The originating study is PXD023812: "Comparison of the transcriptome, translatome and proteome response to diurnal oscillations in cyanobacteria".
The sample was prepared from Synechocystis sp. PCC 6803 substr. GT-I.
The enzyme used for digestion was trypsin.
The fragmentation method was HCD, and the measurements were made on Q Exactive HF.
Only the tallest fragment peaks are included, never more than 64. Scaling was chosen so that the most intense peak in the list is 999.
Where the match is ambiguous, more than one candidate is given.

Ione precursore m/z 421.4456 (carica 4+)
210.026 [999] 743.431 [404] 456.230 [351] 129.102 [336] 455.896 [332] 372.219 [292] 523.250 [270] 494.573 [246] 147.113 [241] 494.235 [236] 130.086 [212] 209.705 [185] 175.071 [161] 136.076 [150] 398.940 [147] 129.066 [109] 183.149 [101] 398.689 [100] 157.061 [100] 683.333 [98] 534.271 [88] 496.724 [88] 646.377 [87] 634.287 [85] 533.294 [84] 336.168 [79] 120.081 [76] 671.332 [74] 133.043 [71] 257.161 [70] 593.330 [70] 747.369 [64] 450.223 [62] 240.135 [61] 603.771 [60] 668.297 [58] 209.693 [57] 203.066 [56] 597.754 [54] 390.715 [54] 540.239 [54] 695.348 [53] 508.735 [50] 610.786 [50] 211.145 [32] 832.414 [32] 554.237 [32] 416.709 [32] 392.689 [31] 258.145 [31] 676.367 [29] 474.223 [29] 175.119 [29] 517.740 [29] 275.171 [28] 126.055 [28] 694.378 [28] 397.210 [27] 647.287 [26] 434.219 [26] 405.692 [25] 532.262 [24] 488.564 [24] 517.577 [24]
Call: N[Deamidated]SN[Deamidated]YRFVEHC[Carbamidomethyl]VQK
Match confidence: 0.98
Runners-up: none
Modified residues: deamidation on N1, deamidation on N3 and carbamidomethylation on C10
Elemental formula: C72H107N21O24S
Cleavages seen: 8 of 12
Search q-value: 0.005
Source protein: Phycobilisome rod-core linker polypeptide CpcG (cpcG, P73093)
Protein's organism: Synechocystis sp.
Marked peaks:
210.026 [999] [unknown] 743.431 [404] [unknown] 456.230 [351] [y10(3+) M+1] 129.102 [336] [y1-18] 455.896 [332] [y10(3+)] 372.219 [292] [unknown] 523.250 [270] [y12(3+)] 494.573 [246] [y11(3+) M+1] 147.113 [241] [y1] 494.235 [236] [y11(3+)] 130.086 [212] [y1-17] 209.705 [185] [unknown] 175.071 [161] [a2] 136.076 [150] [immonium Y] 398.940 [147] [unknown] 129.066 [109] [unknown] 183.149 [101] [unknown] 398.689 [100] [unknown] 157.061 [100] [unknown] 683.333 [98] [unknown] 534.271 [88] [y4] 496.724 [88] [unknown] 646.377 [87] [unknown] 634.287 [85] [unknown] 533.294 [84] [unknown] 336.168 [79] [y5(2+)] 120.081 [76] [immonium F] 671.332 [74] [y5] 133.043 [71] [immonium C(cam)] 257.161 [70] [y2-18] 593.330 [70] [unknown] 747.369 [64] [unknown] 450.223 [62] [y7(2+)] 240.135 [61] [unknown] 603.771 [60] [unknown] 668.297 [58] [unknown] 209.693 [57] [unknown] 203.066 [56] [b2] 597.754 [54] [unknown] 390.715 [54] [unknown] 540.239 [54] [unknown] 695.348 [53] [unknown] 508.735 [50] [unknown] 610.786 [50] [unknown] 211.145 [32] [unknown] 832.414 [32] [unknown] 554.237 [32] [unknown] 416.709 [32] [unknown] 392.689 [31] [y12(4+)] 258.145 [31] [y2-17] 676.367 [29] [unknown] 474.223 [29] [unknown] 175.119 [29] [unknown] 517.740 [29] [unknown] 275.171 [28] [y2] 126.055 [28] [unknown] 694.378 [28] [unknown] 397.210 [27] [unknown] 647.287 [26] [unknown] 434.219 [26] [unknown] 405.692 [25] [unknown] 532.262 [24] [unknown] 488.564 [24] [unknown] 517.577 [24] [unknown]